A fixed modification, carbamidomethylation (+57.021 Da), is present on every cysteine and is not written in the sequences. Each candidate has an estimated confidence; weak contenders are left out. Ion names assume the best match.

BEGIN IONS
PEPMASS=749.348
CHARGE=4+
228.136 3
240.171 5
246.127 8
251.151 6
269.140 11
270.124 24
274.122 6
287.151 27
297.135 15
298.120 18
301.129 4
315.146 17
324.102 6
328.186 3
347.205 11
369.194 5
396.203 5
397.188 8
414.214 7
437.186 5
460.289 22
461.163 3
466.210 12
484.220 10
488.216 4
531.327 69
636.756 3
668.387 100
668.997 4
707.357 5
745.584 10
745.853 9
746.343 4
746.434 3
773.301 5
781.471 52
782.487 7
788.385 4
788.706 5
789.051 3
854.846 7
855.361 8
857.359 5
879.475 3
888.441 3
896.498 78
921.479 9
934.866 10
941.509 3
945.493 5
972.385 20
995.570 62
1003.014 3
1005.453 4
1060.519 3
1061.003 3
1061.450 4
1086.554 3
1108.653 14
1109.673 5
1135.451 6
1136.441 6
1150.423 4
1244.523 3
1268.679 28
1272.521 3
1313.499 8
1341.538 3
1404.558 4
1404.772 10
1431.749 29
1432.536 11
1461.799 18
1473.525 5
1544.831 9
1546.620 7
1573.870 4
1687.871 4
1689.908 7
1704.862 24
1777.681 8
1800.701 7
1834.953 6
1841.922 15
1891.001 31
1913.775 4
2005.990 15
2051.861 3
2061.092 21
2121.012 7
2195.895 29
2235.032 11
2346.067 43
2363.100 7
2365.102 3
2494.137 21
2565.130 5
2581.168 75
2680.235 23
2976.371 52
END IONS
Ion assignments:
y(3) 347.205
y(4) 460.289
y(5) 531.327
y(6) 668.387
y(7) 781.471
y(8) 896.498
y(9) 995.570
y(10) 1108.653
y(11) 1268.679
y(12) 1431.749
y(13) 1544.831
y(14) 1704.862
y(15) 1841.922
y(16)^3 668.997
y(17)^2 1060.519
y(18) 2235.032
y(19) 2363.100
y(20) 2494.137
y(21) 2581.168
y(22) 2680.235
b(2) 315.146
b(3) 414.214
y(8)-NH3 879.475
y(19)-NH3 2346.067
b(2)-H2O 297.135
b(2)-NH3 298.120
b(3)-H2O 396.203
b(3)-NH3 397.188
b(4)-NH3 484.220
b(7)-H2O 857.359
b(8)-H2O 972.385
b(9)-H2O 1135.451
b(9)-NH3 1136.441
b(10)-H2O 1272.521
b(10)-H2O^2 636.756
b(11)-H2O 1432.536
b(12)-NH3 1546.620
b(13)-H2O^2 854.846
b(14)-H2O^2 934.866
b(17)-H2O 2195.895
a(2) 287.151
CI-CO internal 246.127
LH internal 251.151
CI internal 274.122
YH internal 301.129
YC internal 324.102
IVD internal 328.186
CIY internal 437.186
YHC internal 461.163
CIVD internal 488.216
Peptide call: QWVSMQDDYHCIYCIVDLHAITAR
Estimated confidence: 0.99
Runners-up: none in contention
Backbone bonds with an ion: 20 of 23
Precursor neutral mass: 2993.363 Da
Order taken from the database: Q1-W2, T22-R24

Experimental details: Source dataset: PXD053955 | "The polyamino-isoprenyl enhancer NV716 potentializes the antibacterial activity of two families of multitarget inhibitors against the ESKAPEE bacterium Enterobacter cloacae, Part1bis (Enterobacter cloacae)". The sample material stems from Enterobacter cloacae. Sample conditions: strain: ATCC 23355; material: cell lysate; extract: streptavidin enrichment of click-labelled proteins. Digestion: trypsin. For these measurements the instrument was Q Exactive Plus. The peak lists were processed by MaxQuant, which moves fragments of known charge to their 1+ m/z.